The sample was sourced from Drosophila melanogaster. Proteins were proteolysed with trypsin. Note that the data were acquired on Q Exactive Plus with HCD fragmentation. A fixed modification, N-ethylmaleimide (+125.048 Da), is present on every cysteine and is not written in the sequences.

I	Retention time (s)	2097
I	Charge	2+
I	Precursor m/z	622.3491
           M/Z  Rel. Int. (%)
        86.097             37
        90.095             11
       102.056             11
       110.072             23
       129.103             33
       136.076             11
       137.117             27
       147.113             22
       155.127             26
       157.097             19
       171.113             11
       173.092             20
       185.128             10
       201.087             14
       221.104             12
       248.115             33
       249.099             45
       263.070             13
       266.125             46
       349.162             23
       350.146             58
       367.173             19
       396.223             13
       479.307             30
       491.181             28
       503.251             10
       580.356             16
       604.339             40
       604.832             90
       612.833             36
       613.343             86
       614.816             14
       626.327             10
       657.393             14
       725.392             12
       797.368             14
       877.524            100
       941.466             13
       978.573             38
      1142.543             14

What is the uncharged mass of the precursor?
1242.684 Da, the result of (m/z minus 1.00728) times 2.

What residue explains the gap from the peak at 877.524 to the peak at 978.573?
The spacing of 101.049 matches threonine (T), whose residue mass is 101.048.

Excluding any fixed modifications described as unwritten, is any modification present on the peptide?
Yes. To be listed: a heavy SILAC label on K11.

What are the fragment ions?
155.127 y1 +K(+8); 479.307 y4 +PNL; 580.356 y5 +T; 877.524 y8 +PTV; 978.573 y9 +T; 266.125 b2 +QH; 367.173 b3 +T; 137.117 y1-18; 248.115 b2-18; 249.099 b2-17; 349.162 b3-18; 350.146 b3-17; 613.343 precursor-18^2+; 86.097 immonium L/I; 110.072 immonium H

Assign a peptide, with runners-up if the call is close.
QHTPTVTPNLK(+8), very high, 99%

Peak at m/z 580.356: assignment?
m/z 580.356 is assigned as y5, that is, the last 5 residues (TPNLK), charge 1+.